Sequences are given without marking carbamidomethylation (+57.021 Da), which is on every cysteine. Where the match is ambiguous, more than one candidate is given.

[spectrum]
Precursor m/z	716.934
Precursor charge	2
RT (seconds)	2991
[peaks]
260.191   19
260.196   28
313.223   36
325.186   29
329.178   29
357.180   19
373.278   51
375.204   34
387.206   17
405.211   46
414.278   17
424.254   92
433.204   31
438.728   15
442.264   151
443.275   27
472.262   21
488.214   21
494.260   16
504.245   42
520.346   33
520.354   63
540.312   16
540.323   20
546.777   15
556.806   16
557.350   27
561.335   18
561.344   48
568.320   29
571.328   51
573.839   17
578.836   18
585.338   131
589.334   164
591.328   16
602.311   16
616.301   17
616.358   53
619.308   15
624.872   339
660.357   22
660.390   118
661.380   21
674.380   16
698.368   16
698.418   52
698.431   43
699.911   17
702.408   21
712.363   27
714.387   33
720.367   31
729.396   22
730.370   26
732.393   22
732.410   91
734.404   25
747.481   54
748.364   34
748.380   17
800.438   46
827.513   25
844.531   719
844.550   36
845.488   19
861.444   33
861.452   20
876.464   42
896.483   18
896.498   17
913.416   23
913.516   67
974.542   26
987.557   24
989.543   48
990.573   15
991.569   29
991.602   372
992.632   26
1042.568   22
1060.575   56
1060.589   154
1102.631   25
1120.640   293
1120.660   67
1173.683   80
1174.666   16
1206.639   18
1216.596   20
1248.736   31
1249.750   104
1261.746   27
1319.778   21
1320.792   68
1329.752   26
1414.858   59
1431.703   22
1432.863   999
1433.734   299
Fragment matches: 260.196 (y2) | 373.278 (y3) | 520.346 (y4) | 747.481 (y6) | 844.531 (y7) | 991.602 (y8) | 1120.640 (y9) | 1248.736 (y10) | 624.872 (y10^2) | 1319.778 (y11) | 660.390 (y11^2) | 313.223 (b3) | 442.264 (b4) | 589.334 (b5) | 800.438 (b7) | 913.516 (b8) | 1060.589 (b9) | 1173.683 (b10) | 827.513 (y7-17) | 1102.631 (y9-18) | 616.358 (y10-17^2) | 424.254 (b4-18) | 571.328 (b5-18) | 896.483 (b8-17) | 1042.568 (b9-18) | 561.344 (a5) | 1432.863 (precursor) | 325.186 (internal PNL) | 375.204 (internal NLF) | 387.206 (internal KEF-18) | 405.211 (internal KEF) | 488.214 (internal EFPN) | 585.338 (internal PNLFL)
Interpretation: LAKEFPNLFLIK
Confidence: high
Alternative assignments: none in contention
Molecular formula: C71H113N15O16; Calculated monoisotopic mass: 1431.8490 Da; Cleavages seen: 10 of 11; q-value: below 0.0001; From protein: 4-hydroxy-tetrahydrodipicolinate synthase (dapA, A0A3M7LAL7); Protein's organism: Chryseobacterium nematophagum; Neutral mass: 1431.853 Da; Order not fixed by the main ion series: I11-K12

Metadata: Species: Chryseobacterium nematophagum. Experimental condition: material: culture supernatant (secreted proteins); time: overnight culture; extract: TCA precipitation. Protein cleavage by trypsin. Spectra were acquired on timsTOF HT.